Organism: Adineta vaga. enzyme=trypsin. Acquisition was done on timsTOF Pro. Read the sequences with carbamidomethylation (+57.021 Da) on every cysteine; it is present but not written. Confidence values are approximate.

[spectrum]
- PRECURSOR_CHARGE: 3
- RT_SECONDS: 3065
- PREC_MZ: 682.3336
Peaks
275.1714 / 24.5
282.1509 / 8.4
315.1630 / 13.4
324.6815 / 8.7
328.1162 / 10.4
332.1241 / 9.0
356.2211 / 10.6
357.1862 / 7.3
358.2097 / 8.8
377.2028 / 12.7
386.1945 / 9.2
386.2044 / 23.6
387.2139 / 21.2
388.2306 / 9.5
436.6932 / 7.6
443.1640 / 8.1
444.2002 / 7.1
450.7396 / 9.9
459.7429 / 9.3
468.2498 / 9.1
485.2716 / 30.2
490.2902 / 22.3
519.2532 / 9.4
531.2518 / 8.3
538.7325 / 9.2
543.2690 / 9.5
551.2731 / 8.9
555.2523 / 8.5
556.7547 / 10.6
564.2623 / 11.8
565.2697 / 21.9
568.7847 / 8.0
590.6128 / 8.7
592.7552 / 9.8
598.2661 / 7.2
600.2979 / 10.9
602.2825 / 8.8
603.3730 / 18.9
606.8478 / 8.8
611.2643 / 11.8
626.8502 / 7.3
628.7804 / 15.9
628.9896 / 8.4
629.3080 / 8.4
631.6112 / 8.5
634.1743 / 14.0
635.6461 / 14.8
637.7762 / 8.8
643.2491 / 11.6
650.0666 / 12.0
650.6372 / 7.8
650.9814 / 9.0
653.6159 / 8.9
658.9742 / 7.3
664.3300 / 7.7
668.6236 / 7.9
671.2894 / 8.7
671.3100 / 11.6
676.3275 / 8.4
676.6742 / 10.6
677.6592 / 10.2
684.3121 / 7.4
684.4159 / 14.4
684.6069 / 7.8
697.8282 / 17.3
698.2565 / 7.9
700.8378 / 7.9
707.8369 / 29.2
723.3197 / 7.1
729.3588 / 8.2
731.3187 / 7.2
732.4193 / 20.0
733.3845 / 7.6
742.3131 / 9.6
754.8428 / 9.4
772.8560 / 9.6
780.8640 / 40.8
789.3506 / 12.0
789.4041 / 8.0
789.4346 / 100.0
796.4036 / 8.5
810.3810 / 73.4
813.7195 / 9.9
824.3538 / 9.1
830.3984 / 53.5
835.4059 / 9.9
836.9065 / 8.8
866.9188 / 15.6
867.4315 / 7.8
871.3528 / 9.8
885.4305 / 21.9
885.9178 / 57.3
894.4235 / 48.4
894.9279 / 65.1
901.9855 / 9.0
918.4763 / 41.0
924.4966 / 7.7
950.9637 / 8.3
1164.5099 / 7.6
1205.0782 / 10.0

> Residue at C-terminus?
Lysine, symbol K.

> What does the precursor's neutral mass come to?
2043.979 Da; that is (m/z − 1.00728) times 3.

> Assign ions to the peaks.
377.20,y3 +ETK
490.29,y4 +I
603.37,y5 +I
732.42,y6 +E
789.43,y7 +G
918.48,y8 +E
459.74,y8++
780.86,y13++
830.40,y14++ +V
894.42,y15++ +Q
950.96,y16++ +L
386.20,b4
485.27,b5 +V
564.26,b10++
628.78,b11++ +E
450.74,y8-H2O++
885.43,y15-H2O++
885.92,y15-NH3++
468.25,b5-NH3
555.25,b10-H2O++
358.21,a4
676.33,prec-H2O+++
356.22,internal EII
894.93,y15++ iso1

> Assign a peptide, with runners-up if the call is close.
SGLQVFHDNEEGEIIETK
Assignment confidence: near certain

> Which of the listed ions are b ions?
b4, b5, b10 and b11.